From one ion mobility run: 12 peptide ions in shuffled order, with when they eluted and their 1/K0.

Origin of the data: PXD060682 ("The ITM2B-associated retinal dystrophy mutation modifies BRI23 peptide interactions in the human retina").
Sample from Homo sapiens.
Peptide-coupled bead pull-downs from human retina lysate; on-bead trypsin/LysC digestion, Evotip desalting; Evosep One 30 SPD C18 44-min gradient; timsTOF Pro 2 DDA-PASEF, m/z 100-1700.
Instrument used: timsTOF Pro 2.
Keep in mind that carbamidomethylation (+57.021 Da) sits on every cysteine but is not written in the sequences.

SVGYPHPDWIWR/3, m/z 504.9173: 33.0 min, 1/K0 0.832
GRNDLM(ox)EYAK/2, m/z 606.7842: 15.4 min, 1/K0 0.940
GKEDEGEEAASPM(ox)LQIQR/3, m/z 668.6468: 21.2 min, 1/K0 0.978
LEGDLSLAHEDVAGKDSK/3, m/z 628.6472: 16.7 min, 1/K0 0.924
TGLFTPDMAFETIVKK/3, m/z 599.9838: 38.9 min, 1/K0 0.892
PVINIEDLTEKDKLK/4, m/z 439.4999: 29.9 min, 1/K0 0.778
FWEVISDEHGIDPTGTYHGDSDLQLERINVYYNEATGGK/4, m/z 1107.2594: 40.0 min, 1/K0 1.196
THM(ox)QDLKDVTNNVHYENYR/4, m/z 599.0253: 20.0 min, 1/K0 0.888
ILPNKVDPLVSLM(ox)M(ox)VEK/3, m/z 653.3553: 41.0 min, 1/K0 0.867
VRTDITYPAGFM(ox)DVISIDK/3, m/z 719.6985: 39.3 min, 1/K0 0.888
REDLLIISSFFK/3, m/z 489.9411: 42.1 min, 1/K0 0.830
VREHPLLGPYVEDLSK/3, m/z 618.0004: 27.5 min, 1/K0 0.875